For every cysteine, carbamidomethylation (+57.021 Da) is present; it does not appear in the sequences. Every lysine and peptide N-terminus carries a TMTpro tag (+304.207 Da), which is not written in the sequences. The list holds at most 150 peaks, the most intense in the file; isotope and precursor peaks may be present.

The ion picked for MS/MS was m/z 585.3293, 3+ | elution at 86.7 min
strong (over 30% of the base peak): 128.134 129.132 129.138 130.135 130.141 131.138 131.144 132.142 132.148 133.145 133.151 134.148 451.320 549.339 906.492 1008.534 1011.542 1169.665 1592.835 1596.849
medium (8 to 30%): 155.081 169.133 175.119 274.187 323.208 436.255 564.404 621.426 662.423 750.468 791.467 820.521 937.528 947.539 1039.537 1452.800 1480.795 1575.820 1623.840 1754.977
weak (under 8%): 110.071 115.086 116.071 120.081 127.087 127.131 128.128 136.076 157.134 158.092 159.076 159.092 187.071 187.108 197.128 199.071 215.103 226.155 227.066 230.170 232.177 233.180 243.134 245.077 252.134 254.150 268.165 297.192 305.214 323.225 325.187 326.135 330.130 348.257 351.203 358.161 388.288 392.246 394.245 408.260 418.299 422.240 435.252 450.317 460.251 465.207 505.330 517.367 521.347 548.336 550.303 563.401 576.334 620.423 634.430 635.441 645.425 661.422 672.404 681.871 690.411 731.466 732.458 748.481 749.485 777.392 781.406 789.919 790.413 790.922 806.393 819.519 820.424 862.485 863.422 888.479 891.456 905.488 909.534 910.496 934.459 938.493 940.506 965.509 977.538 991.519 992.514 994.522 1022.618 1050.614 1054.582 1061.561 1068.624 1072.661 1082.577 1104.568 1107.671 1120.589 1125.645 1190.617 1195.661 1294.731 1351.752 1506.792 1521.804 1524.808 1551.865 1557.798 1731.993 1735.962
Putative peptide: SLQGLAGEIVGEVR and a sodium ion in place of a proton (+21.982 Da), position not fixed by the fragments
Est. probability: 0.40
Close rivals: anything else (confidence 0.60)
Observed mass: 1752.966 Da
Peak identities:
ion	m/z
y1	175.119
y2	274.187
y4	460.251
y6	672.404
y13^2	681.871
b1	392.246
b2	505.330
b4	690.411
b8	1082.577
b9	1195.661
b10	1294.731
b11	1351.752
b12	1480.795
y1-17	158.092
y8-17	863.422
y9-17	934.459
y11-17	1104.568
a8	1054.582
a12	1452.800
intact tag	305.214
tag reporter	127.131
tag reporter	128.128
tag reporter	128.134
tag reporter	129.132
tag reporter	129.138
tag reporter	130.135
tag reporter	130.141
tag reporter	131.138
tag reporter	131.144
tag reporter	132.142
tag reporter	132.148
tag reporter	133.145
tag reporter	133.151
tag reporter	134.148

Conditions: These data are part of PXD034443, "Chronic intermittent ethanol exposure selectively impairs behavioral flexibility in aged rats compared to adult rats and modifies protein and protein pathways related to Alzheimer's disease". The sample was taken from Rattus norvegicus. The sample: material: hippocampus; time: aged (70 weeks old at start); tmt mix: ethanol gavage and water gavage rats; fraction: 2. Digestion of the proteins employed trypsin. The spectra were recorded on Q Exactive HF.